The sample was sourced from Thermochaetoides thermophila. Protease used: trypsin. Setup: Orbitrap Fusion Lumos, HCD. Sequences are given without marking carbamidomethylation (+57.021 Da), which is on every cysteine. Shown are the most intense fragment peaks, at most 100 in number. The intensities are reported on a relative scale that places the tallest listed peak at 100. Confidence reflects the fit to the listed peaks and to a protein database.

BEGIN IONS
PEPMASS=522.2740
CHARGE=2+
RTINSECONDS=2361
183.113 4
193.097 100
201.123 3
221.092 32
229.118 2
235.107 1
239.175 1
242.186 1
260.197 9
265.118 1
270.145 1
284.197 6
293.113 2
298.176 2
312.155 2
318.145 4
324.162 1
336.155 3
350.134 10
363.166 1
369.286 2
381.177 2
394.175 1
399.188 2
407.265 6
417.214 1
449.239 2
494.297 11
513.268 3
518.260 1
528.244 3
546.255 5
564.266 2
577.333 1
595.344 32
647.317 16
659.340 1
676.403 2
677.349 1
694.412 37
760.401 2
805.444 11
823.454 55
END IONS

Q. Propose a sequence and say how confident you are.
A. {"GYEVTSFLK": 0.99}

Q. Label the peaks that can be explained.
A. 183.113 (int. VT-H2O), 193.097 (a2+), 201.123 (int. VT), 221.092 (b2+), 229.118 (int. EV), 235.107 (int. SF), 242.186 (y2-H2O+), 260.197 (y2+), 265.118 (int. YE-CO), 293.113 (int. YE), 298.176 (y5++), 318.145 (int. TSF-H2O), 336.155 (int. TSF), 350.134 (b3+), 407.265 (y3+), 449.239 (int. TSFL), 494.297 (y4+), 513.268 (precursor-H2O++), 577.333 (y5-H2O+), 595.344 (y5+), 676.403 (y6-H2O+), 694.412 (y6+), 805.444 (y7-H2O+), 823.454 (y7+)
Apparently also in the isolation window: LGLLPGVCSK, 2+, precursor 522.30. Ions: 284.197 (b3+), 394.175 (y3+), 647.317 (y6+), 760.401 (y7+)